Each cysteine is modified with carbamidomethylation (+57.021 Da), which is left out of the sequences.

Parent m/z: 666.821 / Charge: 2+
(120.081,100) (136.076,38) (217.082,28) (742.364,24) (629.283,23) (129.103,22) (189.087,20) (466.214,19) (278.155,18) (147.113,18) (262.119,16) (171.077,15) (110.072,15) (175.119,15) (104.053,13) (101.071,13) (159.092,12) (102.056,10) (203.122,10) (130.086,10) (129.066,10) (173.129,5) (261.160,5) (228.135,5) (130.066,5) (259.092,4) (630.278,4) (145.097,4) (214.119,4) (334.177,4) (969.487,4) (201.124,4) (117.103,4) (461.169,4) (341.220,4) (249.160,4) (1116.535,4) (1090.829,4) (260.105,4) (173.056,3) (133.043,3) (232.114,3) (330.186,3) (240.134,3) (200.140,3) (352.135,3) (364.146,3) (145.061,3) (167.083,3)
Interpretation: TDFNILYGMMK [0.99]
Modified residues: none
Formula: C60H93N13O17S2
Intensity explained: 68%
Bond coverage: 7 of 10
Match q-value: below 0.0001
Organism: Mus musculus
Precursor neutral mass: 1331.627 Da
Annotated peaks:
  104.05 imm. M
  120.08 imm. F
  129.10 y1-H2O+
  130.09 y1-NH3+
  136.08 imm. Y
  147.11 y1+
  189.09 a2+
  200.14 int. NI-CO
  217.08 b2+
  228.14 int. NI
  262.12 int. FN
  278.16 y2+
  334.18 int. LYG
  341.22 int. NIL
  352.14 int. YGM
  364.15 b3+
  461.17 b4-NH3+
  466.21 y4+
  629.28 y5+
  742.36 y6+
  969.49 y8+

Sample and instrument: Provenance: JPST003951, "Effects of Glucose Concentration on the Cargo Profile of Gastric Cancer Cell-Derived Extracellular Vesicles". The material is from Mus musculus. Experimental condition: strain: GAN-KP gastric cancer cells; material: extracellular vesicles from conditioned medium. For digestion, trypsin was used. Data were collected on Q Exactive.